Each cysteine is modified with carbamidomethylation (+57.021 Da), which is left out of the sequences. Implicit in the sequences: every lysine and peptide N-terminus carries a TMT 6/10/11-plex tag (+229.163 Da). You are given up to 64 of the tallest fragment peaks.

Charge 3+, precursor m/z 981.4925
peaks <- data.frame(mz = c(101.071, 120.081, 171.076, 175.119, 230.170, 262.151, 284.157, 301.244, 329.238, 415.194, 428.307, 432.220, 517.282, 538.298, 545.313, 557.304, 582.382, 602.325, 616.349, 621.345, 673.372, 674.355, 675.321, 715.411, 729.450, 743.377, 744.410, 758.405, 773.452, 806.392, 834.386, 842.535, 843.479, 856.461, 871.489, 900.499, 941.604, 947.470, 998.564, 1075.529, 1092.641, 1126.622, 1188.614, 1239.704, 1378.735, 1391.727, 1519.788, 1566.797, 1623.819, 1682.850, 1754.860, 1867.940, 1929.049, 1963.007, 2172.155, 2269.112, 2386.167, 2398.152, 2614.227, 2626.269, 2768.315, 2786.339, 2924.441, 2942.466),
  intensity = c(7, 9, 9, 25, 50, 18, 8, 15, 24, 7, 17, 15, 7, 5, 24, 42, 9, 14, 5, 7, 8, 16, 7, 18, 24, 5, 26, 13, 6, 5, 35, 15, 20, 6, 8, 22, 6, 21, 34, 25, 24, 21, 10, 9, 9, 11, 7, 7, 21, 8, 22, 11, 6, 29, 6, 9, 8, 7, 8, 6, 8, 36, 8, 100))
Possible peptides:
- VTDECIQIMGGMGFMKEPGVER (99%)
PTMs: only the fixed ones; Elemental formula: C120[13C]8H210N30[15N]2O38S4; Monoisotopic mass: 2941.4576 Da; Precursor mass error: -0.6 ppm; Explained intensity: 50%; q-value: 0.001; Measured neutral mass: 2941.456 Da; Residues whose order the peaks leave open: T2-D3, G11-M12, G13-E17, P18-E21
Peak identities: imm. Q at 101.071; imm. F at 120.081; y(1) at 175.119; intact tag at 230.170; a(1) at 301.244; b(1) at 329.238; b(3) at 545.313; y(5) at 557.304; b(4) at 674.355; a(5) at 806.392; b(5) at 834.386; b(6) at 947.470; b(7) at 1075.529; b(8) at 1188.614; y(10) at 1378.735; y(12) at 1566.797; y(13) at 1623.819; y(14) at 1754.860; y(15) at 1867.940; y(18) at 2269.112; b(17) at 2386.167; y(19) at 2398.152; y(21) at 2614.227; p at 2942.466

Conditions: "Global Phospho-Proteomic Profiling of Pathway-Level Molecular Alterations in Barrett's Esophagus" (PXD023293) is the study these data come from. The sample derives from Homo sapiens. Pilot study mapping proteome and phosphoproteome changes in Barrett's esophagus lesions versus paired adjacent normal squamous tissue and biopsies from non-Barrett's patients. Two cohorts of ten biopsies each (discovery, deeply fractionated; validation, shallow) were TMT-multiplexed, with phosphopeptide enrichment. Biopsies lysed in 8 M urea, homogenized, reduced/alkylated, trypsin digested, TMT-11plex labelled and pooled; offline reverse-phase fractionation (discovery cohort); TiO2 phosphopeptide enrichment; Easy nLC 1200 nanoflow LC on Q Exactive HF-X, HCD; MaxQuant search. Conditions of this sample: material: esophageal biopsy; multiplexed: Barrett's esophagus, paired adjacent normal and non-Barrett's control biopsies. Digestion was done with trypsin. The experiment used Q Exactive HF-X as its mass spectrometer. Peaks come from MaxQuant's processed lists, in which most multiply charged fragments are given as 1+.